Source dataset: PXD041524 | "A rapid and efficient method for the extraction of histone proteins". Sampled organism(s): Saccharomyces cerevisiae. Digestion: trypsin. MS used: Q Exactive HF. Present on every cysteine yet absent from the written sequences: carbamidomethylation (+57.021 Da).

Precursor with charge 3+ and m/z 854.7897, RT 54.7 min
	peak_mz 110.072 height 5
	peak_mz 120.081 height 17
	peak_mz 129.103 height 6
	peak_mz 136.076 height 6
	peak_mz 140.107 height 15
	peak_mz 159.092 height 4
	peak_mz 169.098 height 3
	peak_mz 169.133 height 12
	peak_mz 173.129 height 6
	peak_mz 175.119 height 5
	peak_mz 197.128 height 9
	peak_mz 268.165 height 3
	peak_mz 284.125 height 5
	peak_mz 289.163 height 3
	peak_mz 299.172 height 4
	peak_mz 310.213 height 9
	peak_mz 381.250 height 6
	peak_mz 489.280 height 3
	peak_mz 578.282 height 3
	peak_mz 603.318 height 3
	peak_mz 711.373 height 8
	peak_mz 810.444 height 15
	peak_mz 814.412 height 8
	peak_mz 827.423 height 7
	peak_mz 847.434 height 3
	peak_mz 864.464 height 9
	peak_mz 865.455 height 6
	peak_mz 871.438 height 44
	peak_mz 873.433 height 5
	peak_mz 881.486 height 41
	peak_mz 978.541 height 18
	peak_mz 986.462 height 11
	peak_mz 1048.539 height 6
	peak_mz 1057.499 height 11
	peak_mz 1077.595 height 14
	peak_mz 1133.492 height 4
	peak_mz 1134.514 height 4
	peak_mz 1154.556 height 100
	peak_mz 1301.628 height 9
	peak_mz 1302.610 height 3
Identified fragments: 175.119 = y1 +R | 289.163 = y3 +GG | 489.280 = y5 +TV | 603.318 = y6 +N | 814.412 = y8 +PN | 871.438 = y9 +G | 986.462 = y10 +D | 1057.499 = y11 +A | 1154.556 = y12 +P | 1301.628 = y13 +F | 299.172 = b2 +NK[Propionyl] | 711.373 = b5 +NNK[Propionyl] | 810.444 = b6 +V | 881.486 = b7 +A | 978.541 = b8 +P | 1077.595 = b9 +V | 864.464 = b7-NH3 | 169.098 = internal AP | 169.133 = internal PV-CO | 197.128 = internal PV | 268.165 = internal VAP | 284.125 = internal PAD | 310.213 = internal PVL | 381.250 = internal APVL | 120.081 = F immonium
Interpretation: NK[Propionyl]NNK[Propionyl]VAPVLAFPADGPNNTVGGR, 70% / something else, 30%